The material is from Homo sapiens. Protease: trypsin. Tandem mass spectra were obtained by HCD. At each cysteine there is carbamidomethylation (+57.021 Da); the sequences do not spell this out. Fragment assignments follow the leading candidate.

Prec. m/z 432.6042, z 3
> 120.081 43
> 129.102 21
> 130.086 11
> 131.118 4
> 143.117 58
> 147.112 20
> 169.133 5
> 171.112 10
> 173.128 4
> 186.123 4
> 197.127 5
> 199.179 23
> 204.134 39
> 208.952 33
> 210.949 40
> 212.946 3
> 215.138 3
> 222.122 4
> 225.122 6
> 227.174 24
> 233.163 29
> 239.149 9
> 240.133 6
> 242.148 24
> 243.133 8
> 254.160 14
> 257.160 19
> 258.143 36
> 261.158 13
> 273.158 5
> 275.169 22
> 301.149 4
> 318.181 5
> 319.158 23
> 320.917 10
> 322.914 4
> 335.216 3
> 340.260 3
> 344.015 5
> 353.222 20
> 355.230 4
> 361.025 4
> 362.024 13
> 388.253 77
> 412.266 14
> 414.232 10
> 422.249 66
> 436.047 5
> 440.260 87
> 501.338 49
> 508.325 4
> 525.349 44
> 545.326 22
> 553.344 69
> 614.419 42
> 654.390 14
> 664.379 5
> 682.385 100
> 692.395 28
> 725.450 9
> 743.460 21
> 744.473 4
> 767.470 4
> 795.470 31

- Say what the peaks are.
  {"y1 +K": 147.11, "y2 +Q": 275.17, "y3 +L": 388.25, "y4 +I": 501.34, "y5 +L": 614.42, "y6 +E": 743.46, "b2 +RP": 254.16, "b4 +VS": 440.26, "b5 +L": 553.34, "b6 +E": 682.39, "b7 +L": 795.47, "y1-H2O": 129.10, "y1-NH3": 130.09, "y2-H2O": 257.16, "y2-NH3": 258.14, "y6-H2O": 725.45, "b3-H2O": 335.22, "b4-H2O": 422.25, "b6-H2O": 664.38, "a4": 412.27, "a5": 525.35, "a6": 654.39, "a7": 767.47, "int(PV-CO)": 169.13, "int(PV)": 197.13, "int(LI-CO)": 199.18, "int(LE-CO)": 215.14, "int(LE-H2O)": 225.12, "int(LI)": 227.17, "int(LQ)": 242.15, "int(LE)": 243.13, "int(LIL)": 340.26, "int(ILQ)": 355.23}

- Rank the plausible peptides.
  - RPVSLELILQK | 0.99